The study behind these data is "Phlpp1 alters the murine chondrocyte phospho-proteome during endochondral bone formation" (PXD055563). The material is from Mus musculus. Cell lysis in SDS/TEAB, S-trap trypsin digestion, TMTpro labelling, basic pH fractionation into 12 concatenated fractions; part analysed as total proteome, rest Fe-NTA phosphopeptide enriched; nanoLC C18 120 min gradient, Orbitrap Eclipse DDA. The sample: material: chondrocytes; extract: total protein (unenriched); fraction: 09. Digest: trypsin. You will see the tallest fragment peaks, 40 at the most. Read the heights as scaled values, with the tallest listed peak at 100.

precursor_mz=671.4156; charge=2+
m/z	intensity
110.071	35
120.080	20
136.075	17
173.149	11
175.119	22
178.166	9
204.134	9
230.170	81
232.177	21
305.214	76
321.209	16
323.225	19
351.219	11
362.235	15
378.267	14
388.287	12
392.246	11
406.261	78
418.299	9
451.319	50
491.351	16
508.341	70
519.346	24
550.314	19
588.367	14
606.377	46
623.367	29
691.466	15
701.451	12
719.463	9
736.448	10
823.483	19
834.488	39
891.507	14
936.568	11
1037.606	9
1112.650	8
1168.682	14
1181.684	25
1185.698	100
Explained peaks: 305.214 is tag ion, 378.267 is a1, 406.261 is b1, 451.319 is y1, 491.351 is a2, 508.341 is y2, 519.346 is b2, 588.367 is b3-H2O, 606.377 is b3, 623.367 is y3, 691.466 is a4, 701.451 is b4-H2O, 719.463 is b4, 736.448 is y4, 823.483 is y5, 834.488 is b5, 891.507 is b6, 936.568 is y6
Peptide: (+304.21)-TISIDGK(+304.21), probability 99%
Chemical formula: C47[13C]14H106N10[15N]4O18 | Theoretical neutral mass: 1340.8161 Da | Cleavages seen: 6 of 6 | From protein: VPS35 endosomal protein-sorting factor-like (Vps35l, Q8BWQ6) | Precursor neutral mass: 1340.817 Da | Order taken from the database: none